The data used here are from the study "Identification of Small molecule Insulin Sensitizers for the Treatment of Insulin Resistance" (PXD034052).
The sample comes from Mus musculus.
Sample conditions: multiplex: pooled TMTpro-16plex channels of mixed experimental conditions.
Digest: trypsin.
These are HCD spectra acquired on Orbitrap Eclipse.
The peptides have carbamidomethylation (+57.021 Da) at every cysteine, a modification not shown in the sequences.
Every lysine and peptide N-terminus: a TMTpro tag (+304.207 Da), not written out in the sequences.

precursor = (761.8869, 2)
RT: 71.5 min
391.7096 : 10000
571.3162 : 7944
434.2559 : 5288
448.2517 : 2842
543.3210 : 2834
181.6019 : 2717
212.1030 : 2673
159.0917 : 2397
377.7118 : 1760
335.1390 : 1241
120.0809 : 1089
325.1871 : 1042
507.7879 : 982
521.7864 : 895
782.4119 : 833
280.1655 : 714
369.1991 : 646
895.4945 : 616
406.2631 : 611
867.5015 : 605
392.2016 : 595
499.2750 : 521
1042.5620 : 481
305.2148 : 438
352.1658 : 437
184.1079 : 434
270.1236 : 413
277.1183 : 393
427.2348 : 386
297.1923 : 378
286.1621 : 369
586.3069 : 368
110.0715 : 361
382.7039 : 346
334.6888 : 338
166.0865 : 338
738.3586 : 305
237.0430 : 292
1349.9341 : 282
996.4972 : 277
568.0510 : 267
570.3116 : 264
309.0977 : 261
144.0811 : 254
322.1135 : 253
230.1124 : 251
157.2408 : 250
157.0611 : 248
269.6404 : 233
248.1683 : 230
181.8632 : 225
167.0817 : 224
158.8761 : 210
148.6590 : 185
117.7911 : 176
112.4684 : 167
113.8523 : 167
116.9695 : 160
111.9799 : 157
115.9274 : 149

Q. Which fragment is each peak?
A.
166.0865 y1 +F
352.1658 y2 +W
434.2559 b1 +E
571.3162 b2 +H
782.4119 b4 +PN
391.7096 b4++
895.4945 b5 +L
448.2517 b5++
1042.5620 b6 +F
521.7864 b6++
586.3069 b7++ +E
382.7039 b4-H2O++
406.2631 a1
543.3210 a2
867.5015 a5
184.1079 internal-PN-CO
212.1030 internal-PN
277.1183 internal-FE
325.1871 internal-PNL
110.0715 H immonium
120.0809 F immonium
159.0917 W immonium
305.2148 intact tag

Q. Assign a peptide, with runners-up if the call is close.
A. EHPNLFEWF
Probability correct: 0.99
Other possibilities: none found

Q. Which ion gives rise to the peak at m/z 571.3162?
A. The peak at m/z 571.3162 is assigned to b2, which represents the first 2 residues (EH), charge 1+.

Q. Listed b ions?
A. b1, b2, b4, b5, b6 and b7.

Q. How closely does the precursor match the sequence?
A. The deviation from the calculated m/z of 761.8861 is +1.0 ppm.